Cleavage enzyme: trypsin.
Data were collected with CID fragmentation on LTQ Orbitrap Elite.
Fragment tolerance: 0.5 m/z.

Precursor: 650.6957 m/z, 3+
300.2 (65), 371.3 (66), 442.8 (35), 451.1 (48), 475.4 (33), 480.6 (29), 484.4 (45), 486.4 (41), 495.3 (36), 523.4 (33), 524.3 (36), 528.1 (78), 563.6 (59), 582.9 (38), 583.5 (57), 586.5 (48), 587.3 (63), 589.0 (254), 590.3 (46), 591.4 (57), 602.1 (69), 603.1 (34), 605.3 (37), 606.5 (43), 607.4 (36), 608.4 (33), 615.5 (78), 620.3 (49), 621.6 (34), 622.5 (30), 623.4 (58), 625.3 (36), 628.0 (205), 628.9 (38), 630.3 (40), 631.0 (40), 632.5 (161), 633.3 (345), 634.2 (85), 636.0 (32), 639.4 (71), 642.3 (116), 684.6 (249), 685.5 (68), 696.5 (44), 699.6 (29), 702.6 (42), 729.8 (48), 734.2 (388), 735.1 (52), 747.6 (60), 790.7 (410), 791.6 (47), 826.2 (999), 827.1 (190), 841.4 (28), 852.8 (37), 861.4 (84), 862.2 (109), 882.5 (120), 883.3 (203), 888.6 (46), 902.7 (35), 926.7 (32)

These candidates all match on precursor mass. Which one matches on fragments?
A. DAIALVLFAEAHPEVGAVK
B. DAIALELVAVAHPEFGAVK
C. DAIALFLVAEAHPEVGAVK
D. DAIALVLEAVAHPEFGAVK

D fits best. Series b and y, matched ions: 15 for A, 14 for B, 12 for C and 18 for D.

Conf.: 0.99
Ions assigned: {"b4": 371.3, "b5": 484.4, "b6": 583.5, "y17^3+": 589.0, "y12^2+": 628.0, "y6-18": 632.5, "y6-17": 633.3, "y6-17 iso1": 634.2, "y13^2+": 684.6, "b7": 696.5, "y14^2+": 734.2, "y15^2+": 790.7, "y16^2+": 826.2, "y17^2+": 882.5}